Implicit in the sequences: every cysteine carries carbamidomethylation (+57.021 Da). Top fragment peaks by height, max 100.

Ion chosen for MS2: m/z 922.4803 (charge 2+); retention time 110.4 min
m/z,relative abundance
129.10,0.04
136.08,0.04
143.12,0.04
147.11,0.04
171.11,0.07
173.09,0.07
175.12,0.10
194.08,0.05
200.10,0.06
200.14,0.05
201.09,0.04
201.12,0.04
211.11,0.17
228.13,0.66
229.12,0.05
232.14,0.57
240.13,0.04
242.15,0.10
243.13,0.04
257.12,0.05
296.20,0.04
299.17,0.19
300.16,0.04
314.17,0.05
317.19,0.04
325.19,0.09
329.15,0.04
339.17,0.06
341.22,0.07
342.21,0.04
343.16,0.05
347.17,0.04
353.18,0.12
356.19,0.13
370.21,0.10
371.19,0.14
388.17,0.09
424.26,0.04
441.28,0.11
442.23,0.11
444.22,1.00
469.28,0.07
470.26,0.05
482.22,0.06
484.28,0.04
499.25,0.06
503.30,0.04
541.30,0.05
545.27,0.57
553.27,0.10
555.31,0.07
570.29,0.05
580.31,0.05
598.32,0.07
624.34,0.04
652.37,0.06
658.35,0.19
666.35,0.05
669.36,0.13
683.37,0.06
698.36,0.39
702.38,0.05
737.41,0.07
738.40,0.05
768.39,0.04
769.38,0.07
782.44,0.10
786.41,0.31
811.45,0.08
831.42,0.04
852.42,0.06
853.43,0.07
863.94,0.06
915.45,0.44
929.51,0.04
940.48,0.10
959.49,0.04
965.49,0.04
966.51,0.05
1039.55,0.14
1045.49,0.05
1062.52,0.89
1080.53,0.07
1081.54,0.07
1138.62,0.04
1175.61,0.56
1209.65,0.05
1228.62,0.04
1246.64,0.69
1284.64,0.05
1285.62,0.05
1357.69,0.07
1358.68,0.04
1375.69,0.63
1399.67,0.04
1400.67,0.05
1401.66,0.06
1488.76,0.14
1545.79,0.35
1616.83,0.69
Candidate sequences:
1. VQAGLEALFEQLTPDGR (prob. 0.99)
PTMs: none | Chemical formula: C81H130N22O27 | Mass error: -0.8 ppm | Matched intensity: 75% | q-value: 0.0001 | Source protein: Protein-L-isoaspartate O-methyltransferase (EHO51_06260, A0A3G8M324)
Labelled peaks:
m/z 444.22: y4+
m/z 1062.52: y9+
m/z 1246.64: y11+
m/z 1616.83: y15+
m/z 228.13: b2+
m/z 1375.69: y12+
m/z 232.14: y2+
m/z 545.27: y5+
m/z 1175.61: y10+
m/z 915.45: y8+
m/z 1545.79: y14+
m/z 786.41: y7+
m/z 299.17: b3+
m/z 658.35: y6+
m/z 211.11: b2-NH3+
m/z 1488.76: y13+
m/z 371.19: int. EQL
m/z 669.36: b7+
m/z 356.19: b4+
m/z 353.18: int. EQL-H2O
m/z 441.28: a5+
m/z 175.12: y1+
m/z 242.15: int. QL
m/z 782.44: b8+
m/z 370.21: int. QAGL
m/z 469.28: b5+
m/z 769.38: y7-NH3+
m/z 171.11: int. GL
m/z 598.32: b6+
m/z 173.09: int. EA-CO
m/z 339.17: b4-NH3+
m/z 200.10: int. QA
m/z 863.94: y16-H2O++
m/z 257.12: int. QAG
m/z 200.14: a2+
m/z 580.31: b6-H2O+
m/z 314.17: int. LEA
m/z 1045.49: y9-NH3+
m/z 143.12: int. GL-CO
m/z 1228.62: y11-H2O+
m/z 201.09: int. EA
m/z 347.17: y3+
m/z 929.51: b9+
m/z 300.16: int. GLE
m/z 243.13: int. LE
m/z 768.39: y7-H2O+

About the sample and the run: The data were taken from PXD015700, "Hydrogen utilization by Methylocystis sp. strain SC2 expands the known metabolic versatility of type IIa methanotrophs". In terms of species, the sample is from Methylocystis hydrogenophila. The sample: strain: SC2; material: cells. Digestion enzyme: trypsin. Instrument of acquisition: Q Exactive.